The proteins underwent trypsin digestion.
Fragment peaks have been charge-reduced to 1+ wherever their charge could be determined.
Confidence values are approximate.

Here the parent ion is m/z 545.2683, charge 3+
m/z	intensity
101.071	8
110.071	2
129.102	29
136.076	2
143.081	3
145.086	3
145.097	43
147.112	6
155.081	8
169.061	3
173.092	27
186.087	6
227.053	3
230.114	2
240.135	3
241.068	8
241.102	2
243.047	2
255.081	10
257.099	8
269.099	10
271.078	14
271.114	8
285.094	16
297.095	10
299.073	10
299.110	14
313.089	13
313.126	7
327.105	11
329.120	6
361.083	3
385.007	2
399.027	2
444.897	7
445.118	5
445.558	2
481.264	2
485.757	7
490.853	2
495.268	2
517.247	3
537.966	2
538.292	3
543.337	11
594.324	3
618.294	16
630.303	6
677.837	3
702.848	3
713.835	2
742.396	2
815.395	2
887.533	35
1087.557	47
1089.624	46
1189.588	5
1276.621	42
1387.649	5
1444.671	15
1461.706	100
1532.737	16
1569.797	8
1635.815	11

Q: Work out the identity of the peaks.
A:
y2(2+) +NR: 145.086
y4 +NN: 517.247
y5 +T: 618.294
y10: 1189.588
y11 +S: 1276.621
y12(2+) +Q: 702.848
y13 +G: 1461.706
y14 +A: 1532.737
b2 +TA: 173.092
b3 +G: 230.114
y8-17(2+): 485.757
y11-17(2+): 630.303
y12-17: 1387.649
y13-17: 1444.671
b2-18: 155.081
a2: 145.097
GQ internal: 186.087
imm. Q: 101.071

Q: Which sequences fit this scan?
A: TAGQSSDQKLTNNNR (prob. 0.99)

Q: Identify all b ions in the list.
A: b2 and b3.

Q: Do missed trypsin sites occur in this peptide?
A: After K9; 1 in total.

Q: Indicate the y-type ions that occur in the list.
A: y2, y4, y5, y10, y11, y12, y13 and y14.

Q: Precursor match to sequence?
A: Calculated m/z 545.2678 implies an error of +0.9 ppm.